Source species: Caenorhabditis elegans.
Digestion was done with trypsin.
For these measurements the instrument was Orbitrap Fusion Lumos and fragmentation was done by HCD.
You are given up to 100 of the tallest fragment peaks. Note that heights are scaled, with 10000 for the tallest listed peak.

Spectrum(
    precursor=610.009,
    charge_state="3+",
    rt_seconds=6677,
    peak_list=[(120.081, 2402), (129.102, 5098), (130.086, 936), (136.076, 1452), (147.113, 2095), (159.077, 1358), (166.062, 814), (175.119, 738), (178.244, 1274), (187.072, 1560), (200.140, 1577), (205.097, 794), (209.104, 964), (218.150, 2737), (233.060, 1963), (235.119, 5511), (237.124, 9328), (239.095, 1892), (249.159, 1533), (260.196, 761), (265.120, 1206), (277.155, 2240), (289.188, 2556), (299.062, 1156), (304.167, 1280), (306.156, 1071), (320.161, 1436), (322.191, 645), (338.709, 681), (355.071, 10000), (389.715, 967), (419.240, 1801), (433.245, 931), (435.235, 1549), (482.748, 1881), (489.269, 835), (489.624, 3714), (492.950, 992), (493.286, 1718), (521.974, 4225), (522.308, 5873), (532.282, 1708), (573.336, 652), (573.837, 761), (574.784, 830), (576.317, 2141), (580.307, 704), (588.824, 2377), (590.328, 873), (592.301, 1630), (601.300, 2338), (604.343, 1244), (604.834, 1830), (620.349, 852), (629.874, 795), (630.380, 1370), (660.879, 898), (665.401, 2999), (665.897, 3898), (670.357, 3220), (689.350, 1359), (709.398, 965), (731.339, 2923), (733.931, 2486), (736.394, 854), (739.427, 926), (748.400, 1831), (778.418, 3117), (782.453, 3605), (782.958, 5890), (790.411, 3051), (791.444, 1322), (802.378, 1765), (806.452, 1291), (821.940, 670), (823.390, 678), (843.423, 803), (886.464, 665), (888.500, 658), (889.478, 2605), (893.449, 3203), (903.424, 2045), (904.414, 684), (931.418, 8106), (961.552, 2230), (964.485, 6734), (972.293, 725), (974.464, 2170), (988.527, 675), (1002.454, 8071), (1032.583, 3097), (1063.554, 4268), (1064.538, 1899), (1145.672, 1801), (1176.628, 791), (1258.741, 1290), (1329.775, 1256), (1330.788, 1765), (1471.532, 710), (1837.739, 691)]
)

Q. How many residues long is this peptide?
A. Number of residues: 16.

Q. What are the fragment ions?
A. y1-18 129.102, y1-17 130.086, immonium Y 136.076, y1 147.113, a2 237.124, y2 260.196, b2 265.120, int. PHA 306.156, y5^2+ 338.709, b7-18^2+ 389.715, int. PHAI 419.240, y13^3+ 489.624, y14^3+ 521.974, y14^3+ M+1 522.308, y10^2+ 573.336, y10^2+ M+1 573.837, precursor-17^3+ 604.343, y11^2+ 629.874, y12^2+ 665.401, y12^2+ M+1 665.897, y13^2+ 733.931, b13^2+ 736.394, b7-18 778.418, y14^2+ 782.453, y14^2+ M+1 782.958, y6 791.444, y8 961.552, y9 1032.583, y10 1145.672, y11 1258.741, y12 1329.775, y12 M+1 1330.788

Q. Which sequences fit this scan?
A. TYPHAIIAGIDRYPLK (99%)